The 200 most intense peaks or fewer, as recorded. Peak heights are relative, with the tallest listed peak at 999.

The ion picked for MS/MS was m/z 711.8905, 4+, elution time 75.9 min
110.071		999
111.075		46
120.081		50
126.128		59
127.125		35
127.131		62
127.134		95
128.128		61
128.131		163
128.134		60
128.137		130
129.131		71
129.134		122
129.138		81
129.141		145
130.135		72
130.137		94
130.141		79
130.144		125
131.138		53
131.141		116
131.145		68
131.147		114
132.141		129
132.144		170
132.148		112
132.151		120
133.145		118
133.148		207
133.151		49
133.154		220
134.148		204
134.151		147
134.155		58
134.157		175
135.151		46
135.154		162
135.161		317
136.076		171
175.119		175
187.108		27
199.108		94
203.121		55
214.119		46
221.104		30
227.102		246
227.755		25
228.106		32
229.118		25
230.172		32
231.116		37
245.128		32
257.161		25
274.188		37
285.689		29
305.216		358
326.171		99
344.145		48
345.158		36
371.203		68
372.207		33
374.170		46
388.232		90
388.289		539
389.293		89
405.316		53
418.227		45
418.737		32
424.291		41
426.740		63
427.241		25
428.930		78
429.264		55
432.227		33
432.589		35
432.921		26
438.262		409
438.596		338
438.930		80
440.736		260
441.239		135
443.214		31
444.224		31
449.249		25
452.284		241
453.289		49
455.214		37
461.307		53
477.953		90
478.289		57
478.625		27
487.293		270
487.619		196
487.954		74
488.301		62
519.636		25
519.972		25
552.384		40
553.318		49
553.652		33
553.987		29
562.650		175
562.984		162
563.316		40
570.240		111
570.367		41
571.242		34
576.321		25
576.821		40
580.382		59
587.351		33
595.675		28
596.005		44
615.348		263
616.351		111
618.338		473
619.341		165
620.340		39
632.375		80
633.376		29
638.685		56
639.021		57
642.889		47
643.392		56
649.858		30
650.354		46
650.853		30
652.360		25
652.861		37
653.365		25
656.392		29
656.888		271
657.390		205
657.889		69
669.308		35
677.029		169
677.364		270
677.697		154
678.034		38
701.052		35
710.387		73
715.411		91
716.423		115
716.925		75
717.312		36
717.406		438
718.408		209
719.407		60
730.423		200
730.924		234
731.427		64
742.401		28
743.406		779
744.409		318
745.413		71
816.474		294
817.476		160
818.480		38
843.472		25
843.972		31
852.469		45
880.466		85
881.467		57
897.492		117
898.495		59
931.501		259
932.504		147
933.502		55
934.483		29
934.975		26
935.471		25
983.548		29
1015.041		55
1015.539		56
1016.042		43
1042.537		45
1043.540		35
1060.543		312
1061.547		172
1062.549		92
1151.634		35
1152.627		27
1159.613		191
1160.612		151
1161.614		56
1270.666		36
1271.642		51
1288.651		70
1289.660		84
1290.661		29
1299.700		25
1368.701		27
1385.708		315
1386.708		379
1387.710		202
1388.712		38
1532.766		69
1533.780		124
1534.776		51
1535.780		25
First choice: [+304.2071]-FYQHK[+304.2071]FPEVEDVVMVNVR - confident, 99%
Modified residues: a TMTpro tag on the N-terminus and a TMTpro tag on K5
Calculated monoisotopic mass: 2843.5290 Da
Precursor error: +1.4 ppm
Explained intensity: 86%
Source protein: Eukaryotic translation initiation factor 2 subunit 1 (EIF2S1, P05198)
Protein positions: 8-25
Species: Homo sapiens
Labelled peaks:
175.119: y1
274.188: y2
388.232: y3
487.293: y4
618.338: y5
717.406: y6
816.474: y7
931.501: y8
1060.543: y9
1159.613: y10
1288.651: y11
1385.708: y12
1532.766: y13
452.284: b1
615.348: b2
743.406: b3
880.466: b4
440.736: b4++
656.888: b5++
438.262: b5+++
730.423: b6++
519.636: b7+++
843.472: b8++
562.650: b8+++
595.675: b9+++
638.685: b10+++
1015.041: b11++
677.029: b11+++
257.161: y2-NH3
371.203: y3-NH3
1042.537: y9-H2O
1270.666: y11-H2O
1271.642: y11-NH3
1368.701: y12-NH3
432.227: b4-NH3++
424.291: a1
587.351: a2
715.411: a3
852.469: a4
199.108: PE-CO internal
203.121: VM-CO internal
214.119: VN internal
227.102: PE internal
229.118: EV internal
231.116: VM internal
245.128: FP internal
326.171: PEV internal
344.145: VED internal
345.158: MVN internal
374.170: FPE internal
443.214: VEDV internal
455.214: PEVE internal
552.384: K[+304.2071]F-CO internal
570.240: PEVED internal
570.367: HK[+304.2071] internal
580.382: K[+304.2071]F internal
669.308: PEVEDV internal
110.071: imm. H
120.081: imm. F
136.076: imm. Y
305.216: tag ion
126.128: tag reporter
127.125: tag reporter
127.131: tag reporter
127.134: tag reporter
128.128: tag reporter
128.131: tag reporter
128.134: tag reporter
128.137: tag reporter
129.131: tag reporter
129.134: tag reporter
129.138: tag reporter
129.141: tag reporter
130.135: tag reporter
130.137: tag reporter
130.141: tag reporter
130.144: tag reporter
131.138: tag reporter
131.141: tag reporter
131.145: tag reporter
131.147: tag reporter
132.141: tag reporter
132.144: tag reporter
132.148: tag reporter
132.151: tag reporter
133.145: tag reporter
133.148: tag reporter
133.151: tag reporter
133.154: tag reporter
134.148: tag reporter
134.151: tag reporter
134.155: tag reporter
134.157: tag reporter
135.151: tag reporter
135.154: tag reporter
135.161: tag reporter
111.075: imm. H iso1
228.106: PE internal iso1
372.207: y3-NH3 iso1
438.596: b5+++ iso1
438.930: b5+++ iso2
441.239: b4++ iso1
453.289: b1 iso1
488.301: y4 iso1
519.972: b7+++ iso1
562.984: b8+++ iso1
563.316: b8+++ iso2
571.242: PEVED internal iso1
596.005: b9+++ iso1
616.351: b2 iso1
619.341: y5 iso1
620.340: y5 iso2
639.021: b10+++ iso1
657.390: b5++ iso1
657.889: b5++ iso2
677.364: b11+++ iso1
677.697: b11+++ iso2
678.034: b11+++ iso3
718.408: y6 iso1
719.407: y6 iso2
730.924: b6++ iso1
731.427: b6++ iso2
744.409: b3 iso1
745.413: b3 iso2
817.476: y7 iso1
818.480: y7 iso2
843.972: b8++ iso1
881.467: b4 iso1
932.504: y8 iso1
933.502: y8 iso2
1015.539: b11++ iso1
1016.042: b11++ iso2
1043.540: y9-H2O iso1
1061.547: y9 iso1
1062.549: y9 iso2
1160.612: y10 iso1
1161.614: y10 iso2
1289.660: y11 iso1
1290.661: y11 iso2
1386.708: y12 iso1
1387.710: y12 iso2
1388.712: y12 iso3
1533.780: y13 iso1
1534.776: y13 iso2
1535.780: y13 iso3

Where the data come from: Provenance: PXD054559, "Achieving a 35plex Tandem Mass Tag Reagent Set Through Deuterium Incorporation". Sample: Homo sapiens. Conditions of this sample: material: cells. Cleavage enzyme: trypsin. How were the ions fragmented? By HCD.